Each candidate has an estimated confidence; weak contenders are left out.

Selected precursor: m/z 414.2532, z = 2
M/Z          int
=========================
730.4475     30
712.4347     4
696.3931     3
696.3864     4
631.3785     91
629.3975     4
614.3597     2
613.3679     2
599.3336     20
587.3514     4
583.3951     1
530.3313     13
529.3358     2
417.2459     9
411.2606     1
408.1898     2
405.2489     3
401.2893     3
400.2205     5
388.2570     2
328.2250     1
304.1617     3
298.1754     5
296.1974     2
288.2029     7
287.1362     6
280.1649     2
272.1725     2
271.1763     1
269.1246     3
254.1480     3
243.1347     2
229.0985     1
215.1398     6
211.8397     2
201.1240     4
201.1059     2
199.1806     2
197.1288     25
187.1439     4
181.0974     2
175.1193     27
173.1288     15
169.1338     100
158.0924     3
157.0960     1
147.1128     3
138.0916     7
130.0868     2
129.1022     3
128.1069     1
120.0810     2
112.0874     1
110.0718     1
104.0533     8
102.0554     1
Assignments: y(1) (175.1193), y(2) (304.1617), y(3) (417.2459), y(4) (530.3313), y(5) (631.3785), y(6) (730.4475), b(2) (197.1288), b(3) (298.1754), b(4) (411.2606), y(1)-NH3 (158.0924), y(2)-NH3 (287.1362), y(3)-NH3 (400.2205), y(5)-H2O (613.3679), y(6)-H2O (712.4347), b(3)-H2O (280.1649), a(2) (169.1338), prec-H2O 2+ (405.2489), internal VT-CO (173.1288), internal TL-CO (187.1439), internal VT (201.1240), internal TL (215.1398), internal IE (243.1347), internal TLI (328.2250), immonium E (102.0554), immonium R-NH3 (112.0874)
Top candidate: PVTLIER (almost certain, 99%)
Modifications: none
Chemical formula: C37H66N10O11
Theoretical neutral mass: 826.4913 Da
Share of listed intensity explained: 78%
Bond coverage: 6 of 6
From protein: Methionine--tRNA ligase (metG, P37465)
Residues: 322-328
Protein's organism: Bacillus subtilis
Cleavage: one end was not made by the enzyme
Stretches of unproven order: none

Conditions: In terms of species, the sample is from Bacillus subtilis subsp. subtilis str. 168. Sample details: strain: 168. Digestion: trypsin. The spectra were recorded on Q Exactive.